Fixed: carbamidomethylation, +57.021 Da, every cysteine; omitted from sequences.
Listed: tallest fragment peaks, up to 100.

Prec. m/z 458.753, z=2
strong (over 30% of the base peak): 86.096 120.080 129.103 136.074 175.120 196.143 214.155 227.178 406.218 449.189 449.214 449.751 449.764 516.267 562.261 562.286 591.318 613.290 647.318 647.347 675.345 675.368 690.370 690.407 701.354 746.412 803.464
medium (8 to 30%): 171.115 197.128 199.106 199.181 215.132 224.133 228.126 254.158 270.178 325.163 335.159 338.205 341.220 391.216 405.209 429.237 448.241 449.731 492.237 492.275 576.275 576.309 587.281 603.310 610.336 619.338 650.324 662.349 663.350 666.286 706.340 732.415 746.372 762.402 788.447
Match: QLLLNCR
Match probability: 85%
Other candidates: GLVAQICR, probability 10%
Another sequence also explains some of the peaks.
Monoisotopic mass: 915.4960 Da | Intensity explained: 24% | Order not shown by the fragments: none
Explained peaks, taking the likeliest candidate:
L/I immonium	86.10
y1	175.12
a2	214.16
y2	335.16
b3-NH3	338.21
internal LLN	341.22
y3	449.19
prec-H2O++	449.75
y4	562.29
y5	675.37
y6	788.45

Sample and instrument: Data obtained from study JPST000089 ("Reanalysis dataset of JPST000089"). Sample origin: Homo sapiens. Sample conditions: strain: TIG-120; material: dermal fibroblast cells. The proteins had been digested by trypsin. What were the spectra measured on? TripleTOF 5600.